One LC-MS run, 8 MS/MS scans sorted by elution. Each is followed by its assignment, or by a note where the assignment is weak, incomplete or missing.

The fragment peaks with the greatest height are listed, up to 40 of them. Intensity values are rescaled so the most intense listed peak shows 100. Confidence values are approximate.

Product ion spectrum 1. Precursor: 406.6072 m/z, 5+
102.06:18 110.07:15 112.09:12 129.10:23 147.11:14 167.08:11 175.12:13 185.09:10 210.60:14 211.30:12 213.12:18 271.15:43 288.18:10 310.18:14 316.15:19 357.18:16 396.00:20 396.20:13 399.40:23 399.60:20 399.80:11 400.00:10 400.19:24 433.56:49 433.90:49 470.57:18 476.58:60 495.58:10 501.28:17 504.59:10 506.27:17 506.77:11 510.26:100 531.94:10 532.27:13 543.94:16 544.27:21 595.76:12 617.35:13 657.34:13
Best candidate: RNQ[Deamidated]TTEMRPERQPQTR (moderate) / RN[Deamidated]QTTEMRPERQPQTR (very low)
These differ only in where the modification sits.
Explained peaks, assuming the first:
- Imm-E, 102.06
- Imm-R-NH3, 112.09
- y1+, 175.12
- b2+, 271.15
- b3+, 400.19
- y10+++, 433.56
- y10+++ M+1, 433.90
- y11+++, 476.58
- y4+, 501.28
- y8++, 506.27
- y12+++, 510.26
- y13+++, 543.94
- y13+++ M+1, 544.27

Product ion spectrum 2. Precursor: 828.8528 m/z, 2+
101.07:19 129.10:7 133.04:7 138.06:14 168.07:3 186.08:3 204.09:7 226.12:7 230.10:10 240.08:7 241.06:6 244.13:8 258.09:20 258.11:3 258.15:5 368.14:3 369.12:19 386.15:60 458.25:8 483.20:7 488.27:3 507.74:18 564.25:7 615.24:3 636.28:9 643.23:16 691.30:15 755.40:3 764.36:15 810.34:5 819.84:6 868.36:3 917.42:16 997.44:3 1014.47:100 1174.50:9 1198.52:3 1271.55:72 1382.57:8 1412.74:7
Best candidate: C[Carbamidomethyl]PQPC[Carbamidomethyl]PPQQC[Carbamidomethyl]QQ[Deamidated]K (low) / C[Carbamidomethyl]PQPC[Carbamidomethyl]PPQQC[Carbamidomethyl]Q[Deamidated]QK (low)
These differ only in where the modification sits.
Explained peaks, assuming the first:
- Imm-Q, 101.07
- y1-H2O+, 129.10
- a1+, 133.04
- internal PQ, 226.12
- a2+, 230.10
- b2-H2O+, 240.08
- b2+, 258.09
- internal QQ[Deamidated], 258.11
- y2-H2O+, 258.15
- b3-H2O+, 368.14
- b3-NH3+, 369.12
- b3+, 386.15
- b4+, 483.20
- y8++, 507.74
- y4+, 564.25
- a5+, 615.24
- y10++, 636.28
- b5+, 643.23
- p-H2O++, 819.84
- y7+, 917.42
- y8-NH3+, 997.44
- y8+, 1014.47
- y9+, 1174.50
- y10+, 1271.55

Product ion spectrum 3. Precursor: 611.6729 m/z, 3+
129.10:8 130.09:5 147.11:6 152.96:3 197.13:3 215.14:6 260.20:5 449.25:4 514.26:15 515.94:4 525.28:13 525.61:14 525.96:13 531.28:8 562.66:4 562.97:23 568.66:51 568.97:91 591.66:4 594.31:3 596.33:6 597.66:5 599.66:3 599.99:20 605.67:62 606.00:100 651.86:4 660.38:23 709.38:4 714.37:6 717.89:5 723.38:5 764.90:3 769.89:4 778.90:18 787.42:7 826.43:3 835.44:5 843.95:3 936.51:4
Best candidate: EIRDINRVYREELK (high)
Backbone bonds with an ion: 6 of 13
Explained peaks:
- y1-H2O+, 129.10
- y1-NH3+, 130.09
- y1+, 147.11
- a2+, 215.14
- y2+, 260.20
- b7++, 449.25
- b4+, 514.26
- y13+++, 568.66
- p-H2O+++, 605.67
- p-NH3+++, 606.00
- y10-NH3++, 651.86
- y10++, 660.38
- b11-NH3++, 714.37
- y11++, 717.89
- b6-H2O+, 723.38
- b12-NH3++, 778.90
- y12-NH3++, 787.42
- b13-NH3++, 835.44
- b13++, 843.95
- y7+, 936.51

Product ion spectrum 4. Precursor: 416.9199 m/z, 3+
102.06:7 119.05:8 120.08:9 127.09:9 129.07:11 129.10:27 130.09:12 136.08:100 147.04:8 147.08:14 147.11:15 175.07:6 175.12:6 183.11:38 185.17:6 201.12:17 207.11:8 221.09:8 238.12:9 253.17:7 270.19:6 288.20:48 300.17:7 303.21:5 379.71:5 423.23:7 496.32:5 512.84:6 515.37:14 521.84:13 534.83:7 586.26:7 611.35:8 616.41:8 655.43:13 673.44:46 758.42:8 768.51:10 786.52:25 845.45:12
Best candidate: [Carbamyl]-YGAKLGTVIRK (very high)
Backbone bonds with an ion: 7 of 10
Explained peaks:
- internal GA, 129.07
- y1-H2O+, 129.10
- y1-NH3+, 130.09
- Imm-Y, 136.08
- y1+, 147.11
- internal TV-H2O, 183.11
- internal TV, 201.12
- internal IR, 270.19
- y2+, 303.21
- y10-H2O++, 512.84
- y4+, 515.37
- y10++, 521.84
- y5+, 616.41
- y6-H2O+, 655.43
- y6+, 673.44
- y7-H2O+, 768.51
- y7+, 786.52

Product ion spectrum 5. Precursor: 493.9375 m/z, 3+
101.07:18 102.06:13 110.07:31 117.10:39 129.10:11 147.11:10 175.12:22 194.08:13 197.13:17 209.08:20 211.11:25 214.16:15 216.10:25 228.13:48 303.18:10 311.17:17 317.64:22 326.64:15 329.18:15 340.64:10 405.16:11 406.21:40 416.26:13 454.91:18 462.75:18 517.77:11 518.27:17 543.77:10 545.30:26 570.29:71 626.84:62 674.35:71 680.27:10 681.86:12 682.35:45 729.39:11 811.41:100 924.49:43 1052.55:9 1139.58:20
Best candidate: VQISQLHQ[Deamidated]EIQR (very high)
Backbone bonds with an ion: 10 of 11
Explained peaks:
- Imm-Q, 101.07
- Imm-E, 102.06
- Imm-H, 110.07
- y1+, 175.12
- b2-NH3+, 211.11
- internal SQ, 216.10
- b2+, 228.13
- y2+, 303.18
- internal QIS-H2O, 311.17
- internal QIS, 329.18
- y6++, 406.21
- y3+, 416.26
- y7++, 462.75
- y8-H2O++, 517.77
- y8-NH3++, 518.27
- y4+, 545.30
- y9++, 570.29
- y10++, 626.84
- y5+, 674.35
- y11-H2O++, 681.86
- y11-NH3++, 682.35
- y6+, 811.41
- y7+, 924.49
- y8+, 1052.55
- y9+, 1139.58

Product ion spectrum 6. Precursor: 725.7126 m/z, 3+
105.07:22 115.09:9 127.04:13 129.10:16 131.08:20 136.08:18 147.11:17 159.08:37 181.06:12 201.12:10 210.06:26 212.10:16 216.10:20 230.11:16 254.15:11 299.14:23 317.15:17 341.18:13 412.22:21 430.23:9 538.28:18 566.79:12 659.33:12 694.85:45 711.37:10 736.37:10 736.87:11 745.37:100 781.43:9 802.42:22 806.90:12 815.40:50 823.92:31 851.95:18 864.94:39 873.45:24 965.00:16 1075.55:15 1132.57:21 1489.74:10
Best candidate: SAASLVR[Deamidated]TANAGPPRPSSSGYK (very high)
Backbone bonds with an ion: 11 of 21
Explained peaks:
- y1-H2O+, 129.10
- a2+, 131.08
- Imm-Y, 136.08
- y1+, 147.11
- b2+, 159.08
- internal SL, 201.12
- b3-H2O+, 212.10
- b3+, 230.11
- b4-H2O+, 299.14
- b4+, 317.15
- b5-H2O+, 412.22
- b5+, 430.23
- y10++, 538.28
- y11++, 566.79
- y13++, 659.33
- y14++, 694.85
- y15-H2O++, 736.37
- y15-NH3++, 736.87
- y15++, 745.37
- y16-NH3++, 815.40
- y16++, 823.92
- y17-NH3++, 864.94
- y17++, 873.45
- y19-NH3++, 965.00
- y10+, 1075.55
- y11+, 1132.57
- y15+, 1489.74

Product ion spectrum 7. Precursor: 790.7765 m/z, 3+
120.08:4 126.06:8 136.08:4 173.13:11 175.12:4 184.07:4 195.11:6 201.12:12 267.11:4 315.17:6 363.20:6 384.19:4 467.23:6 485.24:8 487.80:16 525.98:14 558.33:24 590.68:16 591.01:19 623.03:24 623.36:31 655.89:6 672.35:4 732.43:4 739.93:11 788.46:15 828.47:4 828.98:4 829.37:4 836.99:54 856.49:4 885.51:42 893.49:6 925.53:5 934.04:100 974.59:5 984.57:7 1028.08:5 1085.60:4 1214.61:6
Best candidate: SLNSTPPPPPAPAPAPPPALARPR via the M+1 peak (high)
Backbone bonds with an ion: 11 of 23
Explained peaks:
- a2+, 173.13
- y1+, 175.12
- internal PP, 195.11
- b2+, 201.12
- b3+, 315.17
- internal PPPA, 363.20
- b4-H2O+, 384.19
- b5-H2O+, 485.24
- y9++, 487.80
- y13++, 655.89
- y15++, 739.93
- y16++, 788.46
- y17-NH3++, 828.47
- y17-NH3++ M+1, 828.98
- y17++, 836.99
- y18++, 885.51
- y19-NH3++, 925.53
- y19++, 934.04
- y9+, 974.59
- y20++, 984.57
- y21++, 1028.08

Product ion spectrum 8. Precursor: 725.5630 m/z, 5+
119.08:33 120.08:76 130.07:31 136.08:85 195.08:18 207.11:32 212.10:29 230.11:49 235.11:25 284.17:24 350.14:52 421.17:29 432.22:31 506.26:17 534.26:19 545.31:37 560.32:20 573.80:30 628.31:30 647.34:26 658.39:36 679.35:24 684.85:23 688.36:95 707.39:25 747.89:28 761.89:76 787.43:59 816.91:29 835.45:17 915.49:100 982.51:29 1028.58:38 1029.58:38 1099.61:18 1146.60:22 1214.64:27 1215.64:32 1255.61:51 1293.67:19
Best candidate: TQPLNHRVVESNFPNQEYTLGSEFQFYLHK via the M+1 peak (high)
Backbone bonds with an ion: 11 of 29
Explained peaks:
- Imm-F, 120.08
- Imm-Y, 136.08
- b2-H2O+, 212.10
- b2+, 230.11
- y2+, 284.17
- internal QEY, 421.17
- y4+, 560.32
- y10++, 628.31
- b12-H2O++, 679.35
- y11++, 684.85
- b12++, 688.36
- y5+, 707.39
- b13++, 761.89
- y13++, 816.91
- y6+, 835.45
- y7+, 982.51
- y10+, 1255.61

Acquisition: The sample originates from Homo sapiens. Experimental condition: material: stimulated saliva; extract: LysC and trypsin digest; method: nano-LC C18 reversed phase, Q Exactive HF, top12 DDA HCD. The protein sample was treated with trypsin for digestion. The spectra were recorded with HCD fragmentation.